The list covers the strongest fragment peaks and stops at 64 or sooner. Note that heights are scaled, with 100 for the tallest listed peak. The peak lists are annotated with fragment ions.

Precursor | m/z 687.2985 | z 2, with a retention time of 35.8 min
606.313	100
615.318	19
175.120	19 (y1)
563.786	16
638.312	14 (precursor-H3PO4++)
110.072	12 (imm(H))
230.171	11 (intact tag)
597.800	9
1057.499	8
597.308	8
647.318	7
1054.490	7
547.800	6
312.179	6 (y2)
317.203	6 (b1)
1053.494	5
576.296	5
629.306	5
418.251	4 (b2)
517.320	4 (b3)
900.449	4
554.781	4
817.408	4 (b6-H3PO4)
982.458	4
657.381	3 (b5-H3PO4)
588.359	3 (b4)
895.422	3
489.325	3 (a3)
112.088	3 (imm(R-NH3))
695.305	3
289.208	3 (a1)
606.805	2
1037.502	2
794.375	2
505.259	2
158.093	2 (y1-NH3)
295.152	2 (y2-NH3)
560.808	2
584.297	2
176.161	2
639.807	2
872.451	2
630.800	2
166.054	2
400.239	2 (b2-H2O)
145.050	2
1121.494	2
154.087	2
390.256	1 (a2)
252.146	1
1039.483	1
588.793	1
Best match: (tmt)-STVAS(ph)C(cam)M(ox)HR
Match probability: 0.99
Other possibilities: nothing close
Chemical formula: C48[13C]4H90N16[15N]O20PS2
Calculated monoisotopic mass: 1372.5832 Da
Share of listed intensity explained: 30%
Cleavages seen: 6 of 8
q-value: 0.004
Taxon: Mus musculus
Neutral mass: 1372.582 Da
Order not fixed by the main ion series: S5-M7

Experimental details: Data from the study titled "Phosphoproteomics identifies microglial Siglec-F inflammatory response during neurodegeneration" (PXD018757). organism=Mus musculus. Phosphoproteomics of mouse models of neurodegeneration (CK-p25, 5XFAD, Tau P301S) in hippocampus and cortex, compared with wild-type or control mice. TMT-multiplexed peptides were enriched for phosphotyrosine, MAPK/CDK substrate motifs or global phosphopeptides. Conditions of this sample: method: TMT labelled, phosphopeptide enrichment, LC-MS/MS. Proteolysis was carried out with trypsin. The fragmentation method was HCD.